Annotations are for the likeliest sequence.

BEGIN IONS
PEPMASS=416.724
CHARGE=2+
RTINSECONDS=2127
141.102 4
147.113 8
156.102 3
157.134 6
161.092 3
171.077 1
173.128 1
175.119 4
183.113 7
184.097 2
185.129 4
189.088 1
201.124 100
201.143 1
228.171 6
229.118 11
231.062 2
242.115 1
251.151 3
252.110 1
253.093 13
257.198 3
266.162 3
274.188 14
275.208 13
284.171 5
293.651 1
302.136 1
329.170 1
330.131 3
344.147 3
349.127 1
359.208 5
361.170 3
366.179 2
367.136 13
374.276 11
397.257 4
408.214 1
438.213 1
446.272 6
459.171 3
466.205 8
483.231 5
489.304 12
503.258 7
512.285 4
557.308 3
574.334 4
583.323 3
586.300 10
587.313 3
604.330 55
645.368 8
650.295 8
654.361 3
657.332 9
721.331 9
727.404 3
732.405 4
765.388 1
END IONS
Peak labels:
147.11  y1
201.12  a2
228.17  int VK
229.12  b2
231.06  int DD
257.20  y2-H2O
275.21  y2
330.13  int DDV
344.15  b3
359.21  y6++
374.28  y3
408.21  parent-NH3++
459.17  b4
489.30  y4
604.33  y5
Possible sequences:
#1 DLDDVKK | 99%
Calculated mass: 831.4338 Da; Bonds covered: 6 of 6; Observed mass: 831.433 Da

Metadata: Recorded for this sample: organism: Bdellovibrio bacteriovorus; material: cells; extract: whole cell extract; method: Q Exactive, HCD, 120 min gradient. Peptides were generated by digestion with trypsin. Fragmentation by HCD.